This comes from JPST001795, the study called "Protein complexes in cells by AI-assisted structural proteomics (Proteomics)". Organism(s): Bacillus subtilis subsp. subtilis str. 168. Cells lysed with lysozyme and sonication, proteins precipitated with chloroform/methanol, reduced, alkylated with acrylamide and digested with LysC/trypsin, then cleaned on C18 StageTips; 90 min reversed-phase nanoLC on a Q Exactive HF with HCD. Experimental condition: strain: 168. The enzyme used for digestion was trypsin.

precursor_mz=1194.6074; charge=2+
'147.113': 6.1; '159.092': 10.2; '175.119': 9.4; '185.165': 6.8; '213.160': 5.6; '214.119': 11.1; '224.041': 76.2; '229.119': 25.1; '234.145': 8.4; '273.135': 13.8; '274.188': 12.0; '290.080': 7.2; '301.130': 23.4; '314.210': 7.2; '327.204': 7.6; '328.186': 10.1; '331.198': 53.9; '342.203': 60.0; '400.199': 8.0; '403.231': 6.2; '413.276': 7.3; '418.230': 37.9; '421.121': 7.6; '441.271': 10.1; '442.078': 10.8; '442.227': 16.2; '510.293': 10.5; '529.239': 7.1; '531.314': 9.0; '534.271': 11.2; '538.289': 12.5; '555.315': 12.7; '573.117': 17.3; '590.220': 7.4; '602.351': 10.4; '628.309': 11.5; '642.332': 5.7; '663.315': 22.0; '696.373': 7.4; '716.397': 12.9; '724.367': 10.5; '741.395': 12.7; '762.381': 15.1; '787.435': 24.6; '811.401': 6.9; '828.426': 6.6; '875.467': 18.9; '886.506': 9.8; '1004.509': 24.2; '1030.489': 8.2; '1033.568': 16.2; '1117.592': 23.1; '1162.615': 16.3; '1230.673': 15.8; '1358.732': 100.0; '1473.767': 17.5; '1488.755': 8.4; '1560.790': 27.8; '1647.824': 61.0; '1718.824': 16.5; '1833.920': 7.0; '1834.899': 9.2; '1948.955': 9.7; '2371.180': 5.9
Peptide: IDIVNWSSDPVEFVANALSPSK 99%
Calculated mass: 2387.2009 Da; Explained intensity: 65%; Order taken from the database: I1-D2, P10-V11
Explained peaks:
'147.113': 6.1 y1; '159.092': 10.2 immonium W; '175.119': 9.4 ?; '185.165': 6.8 int(IV-CO); '213.160': 5.6 int(IV); '214.119': 11.1 int(VN); '224.041': 76.2 ?; '229.119': 25.1 b2; '234.145': 8.4 y2; '273.135': 13.8 int(NW-CO); '274.188': 12.0 ?; '290.080': 7.2 ?; '301.130': 23.4 int(NW); '314.210': 7.2 a3; '327.204': 7.6 int(IVN); '328.186': 10.1 int(DIV); '331.198': 53.9 y3; '342.203': 60.0 b3; '400.199': 8.0 int(VNW); '403.231': 6.2 ?; '413.276': 7.3 a4; '418.230': 37.9 y4; '421.121': 7.6 ?; '441.271': 10.1 b4; '442.078': 10.8 ?; '442.227': 16.2 int(DIVN); '510.293': 10.5 ?; '529.239': 7.1 ?; '531.314': 9.0 y5; '534.271': 11.2 ?; '538.289': 12.5 b5-NH3; '555.315': 12.7 b5; '573.117': 17.3 ?; '590.220': 7.4 ?; '602.351': 10.4 y6; '628.309': 11.5 ?; '642.332': 5.7 ?; '663.315': 22.0 ?; '696.373': 7.4 ?; '716.397': 12.9 y7; '724.367': 10.5 b6-NH3; '741.395': 12.7 b6; '762.381': 15.1 ?; '787.435': 24.6 y8; '811.401': 6.9 b7-NH3; '828.426': 6.6 b7; '875.467': 18.9 ?; '886.506': 9.8 y9; '1004.509': 24.2 ?; '1030.489': 8.2 b9; '1033.568': 16.2 y10; '1117.592': 23.1 ?; '1162.615': 16.3 y11; '1230.673': 15.8 ?; '1358.732': 100.0 y13; '1473.767': 17.5 y14; '1488.755': 8.4 ?; '1560.790': 27.8 y15; '1647.824': 61.0 y16; '1718.824': 16.5 ?; '1833.920': 7.0 y17; '1834.899': 9.2 ?; '1948.955': 9.7 ?; '2371.180': 5.9 ?